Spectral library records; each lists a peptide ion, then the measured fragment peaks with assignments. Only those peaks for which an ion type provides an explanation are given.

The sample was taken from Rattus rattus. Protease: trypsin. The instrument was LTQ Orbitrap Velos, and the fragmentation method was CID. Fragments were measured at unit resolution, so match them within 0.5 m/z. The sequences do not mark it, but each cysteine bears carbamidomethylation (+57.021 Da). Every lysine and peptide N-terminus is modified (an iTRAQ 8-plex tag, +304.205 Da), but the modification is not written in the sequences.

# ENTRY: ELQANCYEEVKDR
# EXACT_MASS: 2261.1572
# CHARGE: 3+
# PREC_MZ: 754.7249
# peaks
(411.32;14) "y4++"
(434.32;97) "b1"
(519.37;12) "a2"
(547.36;47) "b2"
(548.41;16) "b2 iso1"
(675.45;65) "b3"
(676.48;19) "b3 iso1"
(701.83;25) "y8++"
(705.47;15) "y3-NH3"
(712.43;16) "b9-H2O++"
(718.47;18) "a4"
(722.53;50) "y3"
(723.50;22) "y3 iso1"
(794.67;32) "y10++"
(821.74;31) "y4"
(858.64;22) "y11++"
(860.57;28) "b5"
(861.45;16) "b5 iso1"
(915.28;100) "y12++"
(950.65;38) "y5"
(951.82;14) "y5 iso1"
(1044.41;73) "b12++"
(1079.54;24) "y6"
(1080.73;16) "y6 iso1"
(1242.68;17) "y7"
(1441.70;12) "b9"
Certainty: near certain